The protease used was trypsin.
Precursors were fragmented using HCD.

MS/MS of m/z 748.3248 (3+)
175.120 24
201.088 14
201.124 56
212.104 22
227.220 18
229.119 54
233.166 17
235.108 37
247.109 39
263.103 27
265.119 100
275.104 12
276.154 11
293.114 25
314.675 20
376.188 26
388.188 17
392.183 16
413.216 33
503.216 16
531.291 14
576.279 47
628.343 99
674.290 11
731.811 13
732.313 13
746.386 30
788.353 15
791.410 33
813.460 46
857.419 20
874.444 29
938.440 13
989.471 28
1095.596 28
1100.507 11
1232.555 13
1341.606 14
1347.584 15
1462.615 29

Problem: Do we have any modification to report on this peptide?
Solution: Modifications to report: none.

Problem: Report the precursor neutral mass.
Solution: Evaluating 3 × (m/z − 1.00728) gives 2241.953 Da.

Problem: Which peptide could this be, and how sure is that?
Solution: EYLDFLDDDQDQGIYHEK
Confidence: 90%

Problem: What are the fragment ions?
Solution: 201.124: int. LD-CO, 229.119: int. LD, 235.108: int. DF-CO, 263.103: int. DF, 265.119: a2+, 275.104: b2-H2O+, 276.154: y2+, 293.114: b2+, 376.188: int. LDF, 388.188: b3-H2O+, 392.183: int. YLD, 413.216: y3+, 503.216: b4-H2O+, 576.279: y4+, 674.290: y11++, 731.811: y12++, 732.313: y12++ isotope, 746.386: y6+, 788.353: y13++, 857.419: y7-NH3+, 874.444: y7+, 989.471: y8+, 1100.507: y9-NH3+, 1232.555: y10+, 1347.584: y11+, 1462.615: y12+

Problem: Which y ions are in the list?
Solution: y2, y3, y4, y6, y7, y8, y10, y11, y12 and y13.